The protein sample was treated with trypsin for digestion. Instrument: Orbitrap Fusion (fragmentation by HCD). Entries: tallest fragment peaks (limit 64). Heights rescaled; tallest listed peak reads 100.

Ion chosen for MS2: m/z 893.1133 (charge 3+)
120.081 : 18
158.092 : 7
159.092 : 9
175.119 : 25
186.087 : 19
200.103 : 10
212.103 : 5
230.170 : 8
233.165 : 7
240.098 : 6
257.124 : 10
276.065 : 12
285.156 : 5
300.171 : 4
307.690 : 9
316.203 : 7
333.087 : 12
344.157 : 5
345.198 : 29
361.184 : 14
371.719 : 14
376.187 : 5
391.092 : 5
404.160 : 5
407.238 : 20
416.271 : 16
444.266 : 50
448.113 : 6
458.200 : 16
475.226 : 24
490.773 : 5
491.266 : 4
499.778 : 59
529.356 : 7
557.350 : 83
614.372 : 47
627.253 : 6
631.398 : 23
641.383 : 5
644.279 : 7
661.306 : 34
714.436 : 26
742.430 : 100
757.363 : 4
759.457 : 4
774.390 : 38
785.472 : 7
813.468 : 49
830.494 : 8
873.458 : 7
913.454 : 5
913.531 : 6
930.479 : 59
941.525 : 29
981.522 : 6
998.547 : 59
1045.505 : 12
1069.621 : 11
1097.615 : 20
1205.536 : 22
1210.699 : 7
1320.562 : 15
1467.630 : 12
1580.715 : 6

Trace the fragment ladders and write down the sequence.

The precursor sits at m/z 893.1133 with charge 3+, so the neutral mass is 2676.318 Da.

y series | from C-terminus | start H2O + H+ (19.018):
y1 175.119: +156.101 = R
y? 361.184: +186.065 = a gap that could be W, or A + D, or E + G
y? 475.226: +114.042 = N
y? 661.306: +186.080 = W
y? 774.390: +113.084 = L/I
y? 873.458: +99.068 = V
y? 930.479: +57.021 = G
y? 1045.505: +115.026 = D
y? 1205.536: +160.031 = C(+57.02)
y? 1320.562: +115.026 = D
y? 1467.630: +147.068 = F
y? 1580.715: +113.085 = L/I
Difference between MH+ and the last y ion: 1096.61 = an unassigned stretch

b series, read from the N-terminus, starting from a proton (1.007):
b1 345.198: +344.191 = D with the terminal +229.16
b2 444.266: +99.068 = V
b3 557.350: +113.084 = L/I
b4 614.372: +57.022 = G
b5 742.430: +128.058 = Q
b6 813.468: +71.038 = A
b7 941.525: +128.057 = Q
b8 998.547: +57.022 = G
b9 1097.615: +99.068 = V
b10 1210.699: +113.084 = L/I

From these steps alone: [+229.1629]-DVLGQAQGVLFDC[+57.0215]DGVLWN{186.065}R. L = Leu or Ile.

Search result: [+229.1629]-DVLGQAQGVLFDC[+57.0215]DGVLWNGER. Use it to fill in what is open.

GE accounts for the 186.065 gap (calc. 186.064).
The peptide's calculated mass is 2676.317 Da.

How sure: very strong, 99%
Fragment annotation: imm(F) (120.081), y1-NH3 (158.092), imm(W) (159.092), y1 (175.119), internal GQ (186.087), internal QA (200.103), intact tag (230.170), internal GQA (257.124), internal DC[+57.0215] (276.065), internal QGV (285.156), internal LW (300.171), internal C[+57.0215]DG (333.087), y3-NH3 (344.157), b1 (345.198), y3 (361.184), internal LFD (376.187), internal DC[+57.0215]D (391.092), a2 (416.271), b2 (444.266), internal DC[+57.0215]DG (448.113), y4-NH3 (458.200), y4 (475.226), a3 (529.356), b3 (557.350), b4 (614.372), y5-NH3 (644.279), y5 (661.306), a5 (714.436), b5 (742.430), y6-NH3 (757.363), y6 (774.390), a6 (785.472), b6 (813.468), y7 (873.458), y8-NH3 (913.454), a7 (913.531), y8 (930.479), b7 (941.525), b8-NH3 (981.522), b8 (998.547), y9 (1045.505), a9 (1069.621), b9 (1097.615), y10 (1205.536), b10 (1210.699), y11 (1320.562), y12 (1467.630), y13 (1580.715)